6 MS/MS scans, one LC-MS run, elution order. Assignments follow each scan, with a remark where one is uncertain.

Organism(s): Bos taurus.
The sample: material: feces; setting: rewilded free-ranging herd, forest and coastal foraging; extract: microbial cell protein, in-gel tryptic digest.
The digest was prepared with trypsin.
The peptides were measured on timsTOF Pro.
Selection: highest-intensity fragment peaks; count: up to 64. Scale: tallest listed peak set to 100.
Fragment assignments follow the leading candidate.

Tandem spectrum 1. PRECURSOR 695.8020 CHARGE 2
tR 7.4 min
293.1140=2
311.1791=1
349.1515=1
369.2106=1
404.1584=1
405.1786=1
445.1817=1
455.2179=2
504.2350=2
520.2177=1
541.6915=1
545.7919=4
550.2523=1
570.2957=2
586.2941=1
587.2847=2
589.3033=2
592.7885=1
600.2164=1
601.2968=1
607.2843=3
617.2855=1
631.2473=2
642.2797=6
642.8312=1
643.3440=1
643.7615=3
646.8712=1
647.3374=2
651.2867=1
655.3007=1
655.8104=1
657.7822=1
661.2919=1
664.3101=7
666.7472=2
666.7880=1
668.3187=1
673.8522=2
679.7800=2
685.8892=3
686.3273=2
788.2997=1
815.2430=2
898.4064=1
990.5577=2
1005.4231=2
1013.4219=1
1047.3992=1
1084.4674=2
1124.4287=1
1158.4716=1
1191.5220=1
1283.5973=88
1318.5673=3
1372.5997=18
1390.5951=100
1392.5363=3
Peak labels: none made
Top hit: no reliable match

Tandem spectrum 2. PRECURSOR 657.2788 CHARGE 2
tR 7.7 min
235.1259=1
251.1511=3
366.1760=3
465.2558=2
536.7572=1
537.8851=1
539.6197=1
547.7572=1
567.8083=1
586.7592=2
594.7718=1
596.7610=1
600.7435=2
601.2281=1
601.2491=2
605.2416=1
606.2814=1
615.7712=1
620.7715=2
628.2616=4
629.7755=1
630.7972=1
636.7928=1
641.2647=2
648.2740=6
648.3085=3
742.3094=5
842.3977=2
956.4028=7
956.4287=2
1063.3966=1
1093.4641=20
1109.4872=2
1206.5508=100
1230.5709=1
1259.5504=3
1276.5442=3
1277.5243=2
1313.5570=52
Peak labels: none made
Top hit: unassigned

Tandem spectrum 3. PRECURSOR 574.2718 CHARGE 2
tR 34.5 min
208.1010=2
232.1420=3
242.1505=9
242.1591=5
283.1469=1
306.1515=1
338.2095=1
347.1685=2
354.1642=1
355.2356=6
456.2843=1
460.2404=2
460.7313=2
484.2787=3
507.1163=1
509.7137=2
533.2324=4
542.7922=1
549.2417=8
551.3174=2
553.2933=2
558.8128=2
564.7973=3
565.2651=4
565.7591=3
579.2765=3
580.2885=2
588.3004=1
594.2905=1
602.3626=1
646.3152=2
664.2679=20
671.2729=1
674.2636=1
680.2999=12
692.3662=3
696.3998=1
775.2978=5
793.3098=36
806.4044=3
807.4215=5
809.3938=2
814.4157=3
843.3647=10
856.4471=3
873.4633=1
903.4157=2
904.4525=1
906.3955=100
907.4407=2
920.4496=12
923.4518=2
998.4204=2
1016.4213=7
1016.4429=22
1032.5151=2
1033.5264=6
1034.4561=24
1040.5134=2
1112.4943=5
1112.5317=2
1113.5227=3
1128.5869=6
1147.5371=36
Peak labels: none made
Top hit: no reliable match

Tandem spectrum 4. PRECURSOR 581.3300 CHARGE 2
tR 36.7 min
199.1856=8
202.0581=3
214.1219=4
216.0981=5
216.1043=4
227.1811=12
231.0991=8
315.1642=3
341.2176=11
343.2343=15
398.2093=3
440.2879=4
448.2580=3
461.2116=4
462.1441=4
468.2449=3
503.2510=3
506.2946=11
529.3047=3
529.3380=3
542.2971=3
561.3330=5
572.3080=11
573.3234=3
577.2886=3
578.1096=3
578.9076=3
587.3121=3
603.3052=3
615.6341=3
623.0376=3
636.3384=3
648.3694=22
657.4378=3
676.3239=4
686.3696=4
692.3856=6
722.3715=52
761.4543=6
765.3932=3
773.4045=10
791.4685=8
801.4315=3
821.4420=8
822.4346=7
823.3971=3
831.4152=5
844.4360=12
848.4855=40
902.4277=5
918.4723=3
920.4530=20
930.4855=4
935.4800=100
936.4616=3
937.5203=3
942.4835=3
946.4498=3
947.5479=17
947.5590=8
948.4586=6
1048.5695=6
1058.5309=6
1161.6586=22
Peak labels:
935.48 → y8
722.37 → y6
1161.66 → precursor
341.22 → b3
821.44 → y7
1048.57 → y9
440.29 → b4
315.16 → internal-NVT
468.24 → y8(2+)
503.25 → y4-NH3
Top hit: ILNVTTEMLK - medium, 65%

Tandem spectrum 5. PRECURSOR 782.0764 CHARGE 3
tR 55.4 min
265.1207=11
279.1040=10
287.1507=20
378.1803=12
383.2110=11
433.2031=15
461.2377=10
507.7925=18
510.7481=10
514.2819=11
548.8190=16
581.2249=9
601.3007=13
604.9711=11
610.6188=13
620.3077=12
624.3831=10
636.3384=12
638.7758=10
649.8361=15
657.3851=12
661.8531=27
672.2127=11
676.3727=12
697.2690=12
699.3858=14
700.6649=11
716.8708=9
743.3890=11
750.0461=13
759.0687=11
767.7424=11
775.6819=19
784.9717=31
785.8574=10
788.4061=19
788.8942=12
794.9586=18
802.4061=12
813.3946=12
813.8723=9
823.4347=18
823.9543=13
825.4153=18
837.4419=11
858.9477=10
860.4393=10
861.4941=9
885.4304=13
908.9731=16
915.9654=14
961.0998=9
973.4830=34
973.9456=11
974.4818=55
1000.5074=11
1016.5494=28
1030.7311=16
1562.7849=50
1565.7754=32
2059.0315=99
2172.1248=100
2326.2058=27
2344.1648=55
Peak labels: none made
Top hit: none found

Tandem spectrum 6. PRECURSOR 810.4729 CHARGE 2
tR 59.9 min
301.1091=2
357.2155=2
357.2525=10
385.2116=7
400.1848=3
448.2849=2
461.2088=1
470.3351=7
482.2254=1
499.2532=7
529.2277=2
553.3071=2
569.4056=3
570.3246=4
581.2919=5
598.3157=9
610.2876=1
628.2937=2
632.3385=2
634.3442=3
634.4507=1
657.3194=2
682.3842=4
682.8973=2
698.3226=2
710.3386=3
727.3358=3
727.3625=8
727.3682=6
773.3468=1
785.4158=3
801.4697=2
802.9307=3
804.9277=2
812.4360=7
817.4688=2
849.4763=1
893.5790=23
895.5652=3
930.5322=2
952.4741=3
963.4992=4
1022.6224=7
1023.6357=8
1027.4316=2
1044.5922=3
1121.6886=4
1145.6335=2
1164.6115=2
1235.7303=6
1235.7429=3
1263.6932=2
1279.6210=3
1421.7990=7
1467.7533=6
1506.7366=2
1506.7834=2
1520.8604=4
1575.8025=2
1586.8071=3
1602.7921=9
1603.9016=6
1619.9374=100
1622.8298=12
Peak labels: none made
Top hit: unidentified